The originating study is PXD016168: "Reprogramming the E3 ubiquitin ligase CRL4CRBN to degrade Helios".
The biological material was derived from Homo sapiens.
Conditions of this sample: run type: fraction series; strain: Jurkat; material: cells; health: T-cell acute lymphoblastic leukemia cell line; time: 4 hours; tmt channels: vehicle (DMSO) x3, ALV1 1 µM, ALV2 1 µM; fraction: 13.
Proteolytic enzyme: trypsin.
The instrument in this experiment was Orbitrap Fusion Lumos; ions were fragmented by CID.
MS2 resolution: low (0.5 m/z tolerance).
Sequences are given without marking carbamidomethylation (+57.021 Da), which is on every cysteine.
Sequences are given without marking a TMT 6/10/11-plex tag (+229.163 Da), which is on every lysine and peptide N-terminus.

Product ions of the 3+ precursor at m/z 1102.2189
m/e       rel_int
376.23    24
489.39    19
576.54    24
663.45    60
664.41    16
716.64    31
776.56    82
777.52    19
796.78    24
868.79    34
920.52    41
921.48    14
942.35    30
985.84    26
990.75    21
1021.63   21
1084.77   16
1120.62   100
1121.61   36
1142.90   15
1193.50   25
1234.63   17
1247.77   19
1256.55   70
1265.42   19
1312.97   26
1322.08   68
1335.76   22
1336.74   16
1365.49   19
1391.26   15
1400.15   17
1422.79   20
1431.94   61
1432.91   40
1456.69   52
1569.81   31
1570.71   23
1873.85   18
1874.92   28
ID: CESSNLTVNTSFGSCPQSETIISSLK [very high, 99%]
Elemental formula: C133[13C]8H232N34[15N]2O50S2 | Calculated monoisotopic mass: 3303.6369 Da | Backbone bonds with an ion: 15 of 25 | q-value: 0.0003 | Source protein: Fanconi anemia group J protein (BRIP1, Q9BX63) | Protein positions: 1053-1078 | Taxon: Homo sapiens | Order taken from the database: C1-L6, G13-S14, P16-E19, T20-I21
Explained peaks: y1 at 376.23 | y2 at 489.39 | y3 at 576.54 | y4 at 663.45 | y4 iso1 at 664.41 | y11++ at 716.64 | y5 at 776.56 | y5 iso1 at 777.52 | y12++ at 796.78 | y14++ at 868.79 | b6 at 920.52 | b6 iso1 at 921.48 | y15++ at 942.35 | y16++ or b16++ at 985.84 | y7 at 990.75 | b7 at 1021.63 | b18-H2O++ or y18-NH3++ at 1084.77 | b8 at 1120.62 | b8 iso1 at 1121.61 | y19++ at 1142.90 | y20++ at 1193.50 | b9 at 1234.63 | b21++ at 1265.42 | b22-H2O++ at 1312.97 | b22++ at 1322.08 | b10 at 1335.76 | b10 iso1 at 1336.74 | b23++ at 1365.49 | b11 at 1422.79 | y11 at 1431.94 | y11 iso1 at 1432.91 | b12 at 1569.81 | b12 iso1 at 1570.71 | b15 at 1873.85